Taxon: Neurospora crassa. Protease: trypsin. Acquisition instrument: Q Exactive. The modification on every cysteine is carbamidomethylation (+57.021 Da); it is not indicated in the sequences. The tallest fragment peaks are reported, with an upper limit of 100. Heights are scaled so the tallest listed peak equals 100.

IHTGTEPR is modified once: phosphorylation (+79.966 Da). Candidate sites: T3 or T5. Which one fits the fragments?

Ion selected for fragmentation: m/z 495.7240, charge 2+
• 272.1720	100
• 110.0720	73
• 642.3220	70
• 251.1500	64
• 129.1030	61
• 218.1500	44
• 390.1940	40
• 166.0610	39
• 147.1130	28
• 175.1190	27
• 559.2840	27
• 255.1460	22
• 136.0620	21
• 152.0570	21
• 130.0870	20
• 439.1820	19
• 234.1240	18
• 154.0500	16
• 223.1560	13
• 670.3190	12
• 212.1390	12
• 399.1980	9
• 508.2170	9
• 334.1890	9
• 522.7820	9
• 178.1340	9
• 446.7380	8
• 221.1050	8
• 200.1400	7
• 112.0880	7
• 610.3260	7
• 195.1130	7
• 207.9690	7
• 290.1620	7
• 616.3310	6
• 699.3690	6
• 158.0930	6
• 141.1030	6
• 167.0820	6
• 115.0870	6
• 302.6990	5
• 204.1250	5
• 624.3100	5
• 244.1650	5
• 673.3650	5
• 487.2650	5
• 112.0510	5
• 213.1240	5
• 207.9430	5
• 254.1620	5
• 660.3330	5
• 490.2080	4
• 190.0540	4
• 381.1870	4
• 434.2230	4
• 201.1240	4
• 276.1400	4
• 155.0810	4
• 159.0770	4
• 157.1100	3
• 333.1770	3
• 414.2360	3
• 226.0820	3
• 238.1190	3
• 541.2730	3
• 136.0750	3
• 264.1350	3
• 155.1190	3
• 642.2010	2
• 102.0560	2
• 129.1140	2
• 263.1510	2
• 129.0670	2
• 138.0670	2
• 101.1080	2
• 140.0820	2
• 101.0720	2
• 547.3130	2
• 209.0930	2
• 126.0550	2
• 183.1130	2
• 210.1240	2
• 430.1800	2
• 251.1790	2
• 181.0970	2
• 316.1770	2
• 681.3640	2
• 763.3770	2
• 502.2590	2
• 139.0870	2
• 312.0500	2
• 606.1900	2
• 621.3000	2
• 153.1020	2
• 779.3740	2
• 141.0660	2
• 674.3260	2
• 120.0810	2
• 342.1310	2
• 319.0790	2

The evidence from y_4+ at 502.2590 and y_5+ at 559.2840 fits T3 and not T5. The peptide is IHT[Phospho]GTEPR, with the modification on T3.

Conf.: high
Ion assignments: 175.1190 = y_1+; 272.1720 = y_2+; 502.2590 = y_4+; 559.2840 = y_5+; 439.1820 = y_7++; 251.1500 = b_2+; 157.1100 = y_1-H2O+; 158.0930 = y_1-NH3+; 254.1620 = y_2-H2O+; 255.1460 = y_2-NH3+; 541.2730 = y_5-H2O+; 642.3220 = y_6-H3PO4+; 779.3740 = y_7-H3PO4+; 390.1940 = y_7-H3PO4++; 430.1800 = y_7-H2O++; 334.1890 = b_3-H3PO4+; 621.3000 = b_6-H3PO4+; 223.1560 = a_2+; 446.7380 = parent-H3PO4++; 141.0660 = int. GT-H2O; 159.0770 = int. GT; 319.0790 = int. HT[Phospho]; 102.0560 = immonium E; 110.0720 = immonium H; 112.0880 = immonium R-NH3; 129.1140 = immonium R